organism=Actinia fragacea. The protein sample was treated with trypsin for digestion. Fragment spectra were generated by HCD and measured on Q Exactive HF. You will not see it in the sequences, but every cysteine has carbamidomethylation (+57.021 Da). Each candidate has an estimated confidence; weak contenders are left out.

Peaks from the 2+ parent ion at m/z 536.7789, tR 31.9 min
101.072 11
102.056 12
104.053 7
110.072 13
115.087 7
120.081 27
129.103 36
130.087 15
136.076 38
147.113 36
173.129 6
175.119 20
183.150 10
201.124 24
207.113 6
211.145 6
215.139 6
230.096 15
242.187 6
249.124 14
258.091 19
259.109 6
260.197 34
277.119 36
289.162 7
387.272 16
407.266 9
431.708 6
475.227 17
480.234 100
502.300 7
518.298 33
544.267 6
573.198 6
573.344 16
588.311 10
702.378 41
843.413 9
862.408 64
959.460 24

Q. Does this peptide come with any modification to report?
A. No, there is none to report.

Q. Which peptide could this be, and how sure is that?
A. IPCEADVIR
Probability: 0.99

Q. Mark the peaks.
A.
175.119: y1+
387.272: y3+
502.300: y4+
702.378: y6+
862.408: y7+
431.708: y7++
959.460: y8+
480.234: y8++
211.145: b2+
183.150: a2+
573.198: PCEAD internal
102.056: E immonium

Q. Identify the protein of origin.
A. LOW QUALITY PROTEIN: guanylate-binding protein 4-like (LOC116302812, A0A6P8INV6, Actinia tenebrosa), residues 362 to 370 (shared; other genes: 1).

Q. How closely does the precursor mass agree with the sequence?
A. Since the calculated m/z is 536.7764, the error works out to +4.6 ppm.

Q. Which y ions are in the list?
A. y1, y3, y4, y6, y7 and y8.

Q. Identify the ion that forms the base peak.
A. You are looking at y8++ at m/z 480.234, which corresponds to the last 8 residues (PCEADVIR), charge 2+.